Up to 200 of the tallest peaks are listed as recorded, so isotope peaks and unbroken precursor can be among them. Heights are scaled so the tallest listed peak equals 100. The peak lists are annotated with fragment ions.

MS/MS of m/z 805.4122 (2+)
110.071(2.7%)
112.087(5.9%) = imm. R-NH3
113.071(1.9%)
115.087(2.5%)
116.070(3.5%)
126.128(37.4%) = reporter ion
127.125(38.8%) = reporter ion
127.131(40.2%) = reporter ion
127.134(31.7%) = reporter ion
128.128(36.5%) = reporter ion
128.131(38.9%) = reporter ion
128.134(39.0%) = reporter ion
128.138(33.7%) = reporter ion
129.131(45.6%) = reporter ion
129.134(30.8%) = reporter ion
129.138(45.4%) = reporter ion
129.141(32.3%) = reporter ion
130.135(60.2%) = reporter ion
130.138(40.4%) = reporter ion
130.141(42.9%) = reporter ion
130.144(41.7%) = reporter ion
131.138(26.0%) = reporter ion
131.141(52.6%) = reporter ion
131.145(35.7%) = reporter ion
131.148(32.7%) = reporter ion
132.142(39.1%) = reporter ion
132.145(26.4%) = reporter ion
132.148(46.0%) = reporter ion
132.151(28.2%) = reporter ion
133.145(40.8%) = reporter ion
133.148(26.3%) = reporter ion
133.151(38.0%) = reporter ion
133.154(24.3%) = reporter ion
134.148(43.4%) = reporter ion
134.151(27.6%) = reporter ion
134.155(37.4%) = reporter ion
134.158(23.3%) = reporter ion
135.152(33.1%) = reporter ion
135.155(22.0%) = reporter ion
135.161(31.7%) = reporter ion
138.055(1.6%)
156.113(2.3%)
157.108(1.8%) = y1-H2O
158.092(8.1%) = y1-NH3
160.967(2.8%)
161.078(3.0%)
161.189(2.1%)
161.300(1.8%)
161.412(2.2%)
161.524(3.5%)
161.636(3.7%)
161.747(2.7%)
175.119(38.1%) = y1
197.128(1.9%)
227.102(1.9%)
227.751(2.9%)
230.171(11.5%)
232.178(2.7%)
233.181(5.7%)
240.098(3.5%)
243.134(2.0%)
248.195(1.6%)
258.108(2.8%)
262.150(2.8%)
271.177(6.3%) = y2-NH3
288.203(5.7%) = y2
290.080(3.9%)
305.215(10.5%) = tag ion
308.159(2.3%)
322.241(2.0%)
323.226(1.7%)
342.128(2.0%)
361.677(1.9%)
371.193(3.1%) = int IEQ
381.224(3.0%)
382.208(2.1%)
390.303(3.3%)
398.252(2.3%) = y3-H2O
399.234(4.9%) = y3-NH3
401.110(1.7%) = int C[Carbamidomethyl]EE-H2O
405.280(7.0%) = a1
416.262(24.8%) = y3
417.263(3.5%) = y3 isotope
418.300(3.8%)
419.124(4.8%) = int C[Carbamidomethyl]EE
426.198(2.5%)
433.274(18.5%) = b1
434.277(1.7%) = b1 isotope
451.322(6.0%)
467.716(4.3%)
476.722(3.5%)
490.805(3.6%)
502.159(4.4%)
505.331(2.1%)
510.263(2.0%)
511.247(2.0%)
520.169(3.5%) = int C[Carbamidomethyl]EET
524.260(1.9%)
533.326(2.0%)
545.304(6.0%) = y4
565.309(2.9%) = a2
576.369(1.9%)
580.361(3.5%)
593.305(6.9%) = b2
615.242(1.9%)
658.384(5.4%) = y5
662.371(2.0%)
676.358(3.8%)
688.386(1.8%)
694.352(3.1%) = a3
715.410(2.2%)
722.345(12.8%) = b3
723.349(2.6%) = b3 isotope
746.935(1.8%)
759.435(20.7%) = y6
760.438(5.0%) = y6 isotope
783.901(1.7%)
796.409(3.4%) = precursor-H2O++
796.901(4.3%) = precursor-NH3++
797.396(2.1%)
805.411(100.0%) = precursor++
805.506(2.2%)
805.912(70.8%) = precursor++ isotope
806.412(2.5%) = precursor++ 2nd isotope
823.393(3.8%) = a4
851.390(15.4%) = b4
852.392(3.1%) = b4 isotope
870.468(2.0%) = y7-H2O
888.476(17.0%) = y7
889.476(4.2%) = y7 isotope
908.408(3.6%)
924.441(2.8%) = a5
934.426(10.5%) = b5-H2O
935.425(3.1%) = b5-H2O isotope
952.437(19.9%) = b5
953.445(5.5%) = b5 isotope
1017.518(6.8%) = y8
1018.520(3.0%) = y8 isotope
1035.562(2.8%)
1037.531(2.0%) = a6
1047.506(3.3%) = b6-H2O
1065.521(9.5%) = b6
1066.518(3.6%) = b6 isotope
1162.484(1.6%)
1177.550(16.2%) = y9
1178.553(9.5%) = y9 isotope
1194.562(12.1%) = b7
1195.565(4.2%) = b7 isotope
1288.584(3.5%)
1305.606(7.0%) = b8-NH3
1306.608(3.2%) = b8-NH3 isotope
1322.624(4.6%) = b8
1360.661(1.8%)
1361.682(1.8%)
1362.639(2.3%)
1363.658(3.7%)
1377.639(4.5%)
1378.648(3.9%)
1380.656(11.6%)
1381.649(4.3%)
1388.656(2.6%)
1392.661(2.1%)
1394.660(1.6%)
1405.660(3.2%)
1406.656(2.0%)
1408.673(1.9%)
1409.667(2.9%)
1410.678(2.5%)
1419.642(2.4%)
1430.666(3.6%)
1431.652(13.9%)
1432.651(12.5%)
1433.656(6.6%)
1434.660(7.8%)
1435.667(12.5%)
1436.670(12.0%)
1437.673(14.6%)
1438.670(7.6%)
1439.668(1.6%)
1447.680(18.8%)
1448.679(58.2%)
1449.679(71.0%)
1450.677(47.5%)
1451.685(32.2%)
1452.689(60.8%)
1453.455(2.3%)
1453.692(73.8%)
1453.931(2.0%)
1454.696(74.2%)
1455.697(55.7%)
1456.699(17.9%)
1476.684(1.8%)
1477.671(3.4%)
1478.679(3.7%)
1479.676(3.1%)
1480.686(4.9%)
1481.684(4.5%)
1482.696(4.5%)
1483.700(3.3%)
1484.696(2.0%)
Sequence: [TMTpro]-QC[Carbamidomethyl]EETIEQLR
Probability: 0.99
Mass error: -0.2 ppm
Intensity explained: 68%
Protein match: Zinc finger CCHC domain-containing protein 8 (ZCCHC8, Q6NZY4)
Order not shown by the fragments: none

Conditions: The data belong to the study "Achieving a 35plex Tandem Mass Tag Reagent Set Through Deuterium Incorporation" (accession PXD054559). Material from Homo sapiens was analysed. Sample details: material: cells. The digestion used trypsin. Tandem mass spectra were obtained by HCD.